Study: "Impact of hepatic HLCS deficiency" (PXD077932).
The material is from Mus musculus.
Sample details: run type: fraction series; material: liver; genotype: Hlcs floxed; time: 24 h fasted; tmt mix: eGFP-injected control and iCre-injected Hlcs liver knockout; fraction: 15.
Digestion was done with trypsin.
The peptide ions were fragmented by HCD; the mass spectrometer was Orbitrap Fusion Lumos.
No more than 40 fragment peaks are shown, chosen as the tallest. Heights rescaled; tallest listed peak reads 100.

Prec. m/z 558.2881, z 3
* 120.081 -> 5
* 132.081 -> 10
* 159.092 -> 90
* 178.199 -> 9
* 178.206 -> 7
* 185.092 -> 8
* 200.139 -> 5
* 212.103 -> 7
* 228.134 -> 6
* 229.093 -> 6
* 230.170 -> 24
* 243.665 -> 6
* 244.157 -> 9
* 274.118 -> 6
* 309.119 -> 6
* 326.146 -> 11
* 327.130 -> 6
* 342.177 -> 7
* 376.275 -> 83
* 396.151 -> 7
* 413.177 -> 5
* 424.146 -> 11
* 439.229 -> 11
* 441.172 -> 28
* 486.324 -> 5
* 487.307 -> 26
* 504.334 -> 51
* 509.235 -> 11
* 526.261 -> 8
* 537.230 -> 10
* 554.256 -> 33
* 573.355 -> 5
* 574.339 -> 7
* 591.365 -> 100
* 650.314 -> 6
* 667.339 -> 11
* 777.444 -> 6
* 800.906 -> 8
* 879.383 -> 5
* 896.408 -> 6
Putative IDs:
1) DPNNLLNDWSQK(tmt): very strong
Modified residues: a TMT 6/10/11-plex tag on K12
Error: +0.3 ppm
Share of listed intensity explained: 90%
Neutral mass: 1671.842 Da
Explained peaks: immonium W 159.092, a2 185.092, internal NL-CO 200.139, internal PN 212.103, internal NL 228.134, internal NN 229.093, cleaved tag 230.170, y2-NH3 2+ 244.157, internal WS 274.118, b3-H2O 309.119, internal PNN 326.146, b3 327.130, internal NNL 342.177, y1 376.275, a4 413.177, b4-NH3 424.146, internal PNNL 439.229, b4 441.172, y2-H2O 486.324, y2-NH3 487.307, y2 504.334, a5 526.261, b5-NH3 537.230, b5 554.256, y3-H2O 573.355, y3-NH3 574.339, y3 591.365, b6-NH3 650.314, b6 667.339, y4 777.444, b8-NH3 879.383, b8 896.408